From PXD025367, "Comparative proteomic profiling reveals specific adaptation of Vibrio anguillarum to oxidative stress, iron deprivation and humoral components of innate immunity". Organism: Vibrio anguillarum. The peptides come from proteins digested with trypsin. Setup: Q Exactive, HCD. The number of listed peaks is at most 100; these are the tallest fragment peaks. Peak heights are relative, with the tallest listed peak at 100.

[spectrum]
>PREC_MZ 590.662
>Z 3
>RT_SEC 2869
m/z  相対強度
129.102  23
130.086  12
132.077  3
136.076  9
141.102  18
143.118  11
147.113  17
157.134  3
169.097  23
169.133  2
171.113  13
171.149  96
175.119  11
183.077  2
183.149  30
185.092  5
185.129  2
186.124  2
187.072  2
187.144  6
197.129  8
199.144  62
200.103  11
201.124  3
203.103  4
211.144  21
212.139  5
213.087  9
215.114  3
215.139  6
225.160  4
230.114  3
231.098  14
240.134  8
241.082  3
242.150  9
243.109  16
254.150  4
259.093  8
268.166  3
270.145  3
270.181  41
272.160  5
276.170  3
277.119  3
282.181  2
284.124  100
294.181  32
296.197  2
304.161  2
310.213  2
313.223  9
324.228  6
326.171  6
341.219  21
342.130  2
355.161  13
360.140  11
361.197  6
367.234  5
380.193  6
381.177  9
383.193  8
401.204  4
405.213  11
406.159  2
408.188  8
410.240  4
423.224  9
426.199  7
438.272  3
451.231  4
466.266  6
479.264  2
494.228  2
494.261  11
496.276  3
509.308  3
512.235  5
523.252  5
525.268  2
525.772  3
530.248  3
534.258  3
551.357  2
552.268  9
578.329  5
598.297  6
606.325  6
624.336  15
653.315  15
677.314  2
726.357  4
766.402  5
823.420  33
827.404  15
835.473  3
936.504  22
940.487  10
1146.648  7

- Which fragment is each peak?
  129.102 is y1-H2O | 130.086 is y1-NH3 | 141.102 is internal-AP-CO | 143.118 is internal-VA-CO | 147.113 is y1 | 169.097 is internal-AP | 171.113 is internal-VA | 171.149 is a2 | 183.149 is internal-PI-CO | 185.092 is internal-DP-CO | 187.072 is internal-AD | 187.144 is internal-LT-CO | 197.129 is internal-LT-H2O | 199.144 is b2 | 203.103 is internal-TE-CO | 211.144 is internal-PI | 213.087 is internal-DP | 215.139 is internal-LT | 231.098 is internal-TE | 240.134 is internal-AAP | 241.082 is internal-EE-H2O | 242.150 is internal-VAA | 254.150 is internal-GLT-H2O | 259.093 is internal-EE | 270.181 is b3 | 272.160 is internal-GLT | 276.170 is y2-H2O | 277.119 is internal-EF | 284.124 is internal-PAD | 294.181 is y2 | 313.223 is a4 | 324.228 is internal-PIL | 326.171 is internal-DPI | 341.219 is b4 | 342.130 is internal-TEE-H2O | 355.161 is internal-APAD | 360.140 is internal-TEE | 381.177 is internal-PADP | 401.204 is internal-GLTE | 405.213 is y3-H2O | 406.159 is internal-EEF | 423.224 is y3 | 438.272 is b5 | 494.261 is internal-PADPI | 509.308 is b6 | 534.258 is y4-H2O | 552.268 is y4 | 606.325 is b7-H2O | 624.336 is b7 | 653.315 is y5 | 766.402 is y6 | 823.420 is y7 | 936.504 is y8 | 1146.648 is y10

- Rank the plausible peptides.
  VVAAPADPILGLTEEFK, secure

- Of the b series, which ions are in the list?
  b2, b3, b4, b5, b6 and b7.

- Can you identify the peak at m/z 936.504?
  The m/z 936.504 peak is y8, meaning the last 8 residues (LGLTEEFK), charge 1+.

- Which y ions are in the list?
  y1, y2, y3, y4, y5, y6, y7, y8 and y10.